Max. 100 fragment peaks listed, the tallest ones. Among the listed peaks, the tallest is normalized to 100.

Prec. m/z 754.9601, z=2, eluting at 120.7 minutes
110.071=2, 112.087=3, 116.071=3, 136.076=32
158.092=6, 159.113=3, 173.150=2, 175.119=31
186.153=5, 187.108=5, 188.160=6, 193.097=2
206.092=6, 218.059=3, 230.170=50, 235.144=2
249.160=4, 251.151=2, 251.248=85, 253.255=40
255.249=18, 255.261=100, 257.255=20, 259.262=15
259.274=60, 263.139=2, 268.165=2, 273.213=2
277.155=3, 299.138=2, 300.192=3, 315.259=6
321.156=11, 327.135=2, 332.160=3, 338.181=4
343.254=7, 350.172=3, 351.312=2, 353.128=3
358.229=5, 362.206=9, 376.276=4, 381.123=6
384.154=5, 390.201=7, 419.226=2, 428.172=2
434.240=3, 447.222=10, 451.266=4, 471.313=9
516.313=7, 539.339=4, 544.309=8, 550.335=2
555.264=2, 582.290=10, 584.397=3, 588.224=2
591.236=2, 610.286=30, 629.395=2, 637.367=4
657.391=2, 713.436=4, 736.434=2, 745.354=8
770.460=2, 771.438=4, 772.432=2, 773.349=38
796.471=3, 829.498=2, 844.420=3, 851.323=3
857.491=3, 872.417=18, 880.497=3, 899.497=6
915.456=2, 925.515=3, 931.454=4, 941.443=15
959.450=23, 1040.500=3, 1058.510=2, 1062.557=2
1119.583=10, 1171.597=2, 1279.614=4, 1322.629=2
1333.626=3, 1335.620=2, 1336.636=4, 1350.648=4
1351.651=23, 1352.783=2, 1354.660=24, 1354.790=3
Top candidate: (tmt)-IQIEGSLYK(tmt) 0.90
Mods: a TMT 6/10/11-plex tag on the N-terminus and a TMT 6/10/11-plex tag on K9; Theoretical neutral mass: 1507.9016 Da; Precursor error: +2.7 ppm; Matched intensity: 14%; Cleavages seen: 8 of 8; From protein: PFL domain-containing protein (MGAL_10B084225, A0A8B6H7L8); Species: Mytilus galloprovincialis; Stretches of unproven order: none
Explained peaks: 376.276 y1; 539.339 y2; 796.471 y5; 925.515 y6; 343.254 b1; 471.313 b2; 584.397 b3; 713.436 b4; 770.460 b5; 857.491 b6; 315.259 a1; 829.498 a6; 136.076 imm Y; 230.170 cleaved tag
Probable second peptide in the scan: (tmt)-C(cam)GYYVSVLYR (2+, m/z 754.90): 175.119 y1; 338.181 y2; 447.222 b2; 451.266 y3; 550.335 y4; 610.286 b3; 637.367 y5; 736.434 y6; 773.349 b4; 872.417 b5; 899.497 y7; 959.450 b6; 1062.557 y8; 1119.583 y9; 1171.597 b8

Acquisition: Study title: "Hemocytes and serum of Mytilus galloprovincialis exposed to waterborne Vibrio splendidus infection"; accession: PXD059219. Sample from Mytilus galloprovincialis. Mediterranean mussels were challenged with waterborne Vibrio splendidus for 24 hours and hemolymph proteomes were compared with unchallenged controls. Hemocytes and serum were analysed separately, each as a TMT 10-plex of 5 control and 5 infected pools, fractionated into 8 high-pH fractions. Experimental condition: run type: fraction series; material: hemocytes; tmt mix: 5 control and 5 Vibrio splendidus infected pools; fraction: high pH fraction 6. Digestion enzyme: trypsin. Analysis was carried out on LTQ Orbitrap Elite.